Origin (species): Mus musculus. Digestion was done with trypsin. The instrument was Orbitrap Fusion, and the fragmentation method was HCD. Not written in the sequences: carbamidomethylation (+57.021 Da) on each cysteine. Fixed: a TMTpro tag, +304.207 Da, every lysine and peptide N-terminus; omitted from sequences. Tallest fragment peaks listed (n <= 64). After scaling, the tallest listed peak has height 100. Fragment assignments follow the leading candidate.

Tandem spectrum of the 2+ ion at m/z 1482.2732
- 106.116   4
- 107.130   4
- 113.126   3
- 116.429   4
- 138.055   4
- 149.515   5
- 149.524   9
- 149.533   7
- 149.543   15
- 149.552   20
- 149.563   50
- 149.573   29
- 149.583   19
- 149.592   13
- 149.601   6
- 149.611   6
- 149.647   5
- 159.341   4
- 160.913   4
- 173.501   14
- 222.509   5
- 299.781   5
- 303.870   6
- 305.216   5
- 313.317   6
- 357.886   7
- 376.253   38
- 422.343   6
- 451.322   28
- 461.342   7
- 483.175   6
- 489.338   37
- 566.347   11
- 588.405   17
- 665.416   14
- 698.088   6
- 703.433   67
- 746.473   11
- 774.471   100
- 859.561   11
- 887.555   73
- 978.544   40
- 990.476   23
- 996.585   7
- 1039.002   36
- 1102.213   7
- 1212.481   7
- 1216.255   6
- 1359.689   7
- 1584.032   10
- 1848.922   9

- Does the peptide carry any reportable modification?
  No reportable modification.

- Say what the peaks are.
  - b5, 774.471
- b6, 887.555
- b4, 703.433
- y6, 978.544
- b1, 376.253
- b2, 489.338
- y16^2, 1039.002
- y1, 451.322
- y15^2, 990.476
- b3, 588.405
- y3, 665.416
- a5, 746.473
- y2, 566.347
- a6, 859.561
- a2, 461.342
- cleaved tag, 305.216

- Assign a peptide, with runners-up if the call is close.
  * AIVDALPPPCESACSLPTDVDK (prob. 0.99)

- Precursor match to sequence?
  Error +1.4 ppm vs. calculated m/z 1482.2711.

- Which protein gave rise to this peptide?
  Inorganic pyrophosphatase (Ppa1, Q9D819), residues 261 to 282.

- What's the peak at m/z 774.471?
  The peak at m/z 774.471 is assigned to b5, which represents the first 5 residues (AIVDA), charge 1+.

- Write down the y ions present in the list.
  y1, y2, y3, y6, y15 and y16.